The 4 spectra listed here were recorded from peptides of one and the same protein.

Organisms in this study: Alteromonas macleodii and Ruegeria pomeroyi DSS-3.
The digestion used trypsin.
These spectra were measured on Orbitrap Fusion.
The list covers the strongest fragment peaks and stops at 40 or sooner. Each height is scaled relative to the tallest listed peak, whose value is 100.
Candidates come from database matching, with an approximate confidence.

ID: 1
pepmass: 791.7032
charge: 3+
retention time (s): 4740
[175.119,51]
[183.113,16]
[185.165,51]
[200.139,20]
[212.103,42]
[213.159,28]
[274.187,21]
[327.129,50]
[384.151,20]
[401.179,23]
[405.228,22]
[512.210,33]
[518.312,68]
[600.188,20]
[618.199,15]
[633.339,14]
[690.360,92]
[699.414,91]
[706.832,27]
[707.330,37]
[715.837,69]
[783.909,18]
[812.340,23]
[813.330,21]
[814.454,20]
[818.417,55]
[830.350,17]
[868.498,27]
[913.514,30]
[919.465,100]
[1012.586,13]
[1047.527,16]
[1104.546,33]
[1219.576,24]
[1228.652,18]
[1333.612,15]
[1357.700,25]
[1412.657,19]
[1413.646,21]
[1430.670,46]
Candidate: IVDDDGNTLPNDGQTQGDLMVR - very high
Peaks accounted for:
* 175.119 = y(1)
* 274.187 = y(2)
* 405.228 = y(3)
* 518.312 = y(4)
* 633.339 = y(5)
* 690.360 = y(6)
* 818.417 = y(7)
* 919.465 = y(8)
* 1047.527 = y(9)
* 1104.546 = y(10)
* 1219.576 = y(11)
* 1333.612 = y(12)
* 1430.670 = y(13)
* 715.837 = y(13)(2+)
* 213.159 = b(2)
* 830.350 = b(8)
* 1412.657 = y(13)-18
* 1413.646 = y(13)-17
* 706.832 = y(13)-18(2+)
* 707.330 = y(13)-17(2+)
* 812.340 = b(8)-18
* 813.330 = b(8)-17
* 185.165 = a(2)
* 212.103 = int(PN)
* 327.129 = int(PND)
* 384.151 = int(PNDG)
* 512.210 = int(PNDGQ)

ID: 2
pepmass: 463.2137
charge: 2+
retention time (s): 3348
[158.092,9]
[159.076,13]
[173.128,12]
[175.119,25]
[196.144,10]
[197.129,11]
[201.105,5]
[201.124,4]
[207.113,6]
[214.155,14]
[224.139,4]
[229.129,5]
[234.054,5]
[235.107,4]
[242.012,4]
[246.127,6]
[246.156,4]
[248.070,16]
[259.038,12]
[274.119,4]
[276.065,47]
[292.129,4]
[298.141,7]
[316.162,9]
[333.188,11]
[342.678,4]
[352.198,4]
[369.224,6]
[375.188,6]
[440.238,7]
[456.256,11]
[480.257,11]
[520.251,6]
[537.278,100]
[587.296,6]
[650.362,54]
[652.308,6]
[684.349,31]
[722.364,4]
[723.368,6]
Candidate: DC(cam)IGFSAR - very high
Peaks accounted for:
* 175.119 = y(1)
* 246.156 = y(2)
* 333.188 = y(3)
* 480.257 = y(4)
* 537.278 = y(5)
* 650.362 = y(6)
* 276.065 = b(2)
* 158.092 = y(1)-17
* 229.129 = y(2)-17
* 316.162 = y(3)-17
* 520.251 = y(5)-17
* 248.070 = a(2)
* 159.076 = int(SA)
* 207.113 = int(FS-28)
* 235.107 = int(FS)
* 274.119 = int(GFS-18)
* 292.129 = int(GFS)
Probably mixed in: QLPMSPPR, charge 2, m/z 463.25; its peaks: y(3) 369.224, y(4) 456.256, y(5) 587.296, y(6) 684.349

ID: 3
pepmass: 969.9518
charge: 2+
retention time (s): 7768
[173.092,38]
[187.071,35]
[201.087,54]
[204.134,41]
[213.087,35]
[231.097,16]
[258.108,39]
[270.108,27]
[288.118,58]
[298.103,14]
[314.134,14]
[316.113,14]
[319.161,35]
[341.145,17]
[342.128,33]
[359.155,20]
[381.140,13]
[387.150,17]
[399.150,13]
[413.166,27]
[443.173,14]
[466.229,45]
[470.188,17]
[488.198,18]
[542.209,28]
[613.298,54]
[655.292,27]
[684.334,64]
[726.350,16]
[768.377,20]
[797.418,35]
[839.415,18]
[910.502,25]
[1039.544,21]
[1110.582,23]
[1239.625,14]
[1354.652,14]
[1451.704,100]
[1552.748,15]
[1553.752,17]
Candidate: AEGETPDEAELLAFFDGK - very high
Peaks accounted for:
* 204.134 = y(2)
* 319.161 = y(3)
* 466.229 = y(4)
* 613.298 = y(5)
* 684.334 = y(6)
* 797.418 = y(7)
* 910.502 = y(8)
* 1039.544 = y(9)
* 1110.582 = y(10)
* 1239.625 = y(11)
* 1354.652 = y(12)
* 1451.704 = y(13)
* 726.350 = y(13)(2+)
* 1552.748 = y(14)
* 201.087 = b(2)
* 258.108 = b(3)
* 387.150 = b(4)
* 488.198 = b(5)
* 470.188 = b(5)-18
* 173.092 = a(2)
* 359.155 = a(4)
* 187.071 = int(EG)
* 213.087 = int(PD)
* 231.097 = int(ET)
* 270.108 = int(GET-18)
* 288.118 = int(GET)
* 298.103 = int(EGE-18)
* 314.134 = int(TPD)
* 316.113 = int(EGE)
* 342.128 = int(PDE)
* 413.166 = int(PDEA)
* 542.209 = int(PDEAE)
* 655.292 = int(PDEAEL)
* 1553.752 = y(14)+i

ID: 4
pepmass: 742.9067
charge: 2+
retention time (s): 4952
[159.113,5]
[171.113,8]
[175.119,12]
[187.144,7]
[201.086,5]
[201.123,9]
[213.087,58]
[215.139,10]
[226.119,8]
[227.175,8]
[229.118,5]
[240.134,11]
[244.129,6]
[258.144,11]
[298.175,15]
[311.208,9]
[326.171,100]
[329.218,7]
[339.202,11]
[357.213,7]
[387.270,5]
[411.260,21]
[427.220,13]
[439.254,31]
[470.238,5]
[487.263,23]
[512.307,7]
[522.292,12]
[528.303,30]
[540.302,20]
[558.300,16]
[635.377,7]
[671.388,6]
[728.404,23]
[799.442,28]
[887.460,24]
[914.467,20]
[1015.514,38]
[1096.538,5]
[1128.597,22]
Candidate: LGSVLTDAGLAPQSR - very high
Peaks accounted for:
* 175.119 = y(1)
* 487.263 = y(4)
* 558.300 = y(5)
* 671.388 = y(6)
* 728.404 = y(7)
* 799.442 = y(8)
* 914.467 = y(9)
* 1015.514 = y(10)
* 1128.597 = y(11)
* 171.113 = b(2)
* 258.144 = b(3)
* 357.213 = b(4)
* 470.238 = y(4)-17
* 240.134 = b(3)-18
* 339.202 = b(4)-18
* 329.218 = a(4)
* 226.119 = int(GSV-18)
* 244.129 = int(GSV)

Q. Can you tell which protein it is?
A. 3-methylmercaptopropionyl-CoA ligase (dmdB, Q5LRT0, Ruegeria pomeroyi).

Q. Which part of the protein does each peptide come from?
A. LGSVLTDAGLAPQSR (52-66), DCIGFSAR (213-220), IVDDDGNTLPNDGQTQGDLMVR (370-391), AEGETPDEAELLAFFDGK (483-500).

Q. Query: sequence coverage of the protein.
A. 63 of 539 residues; coverage 12%.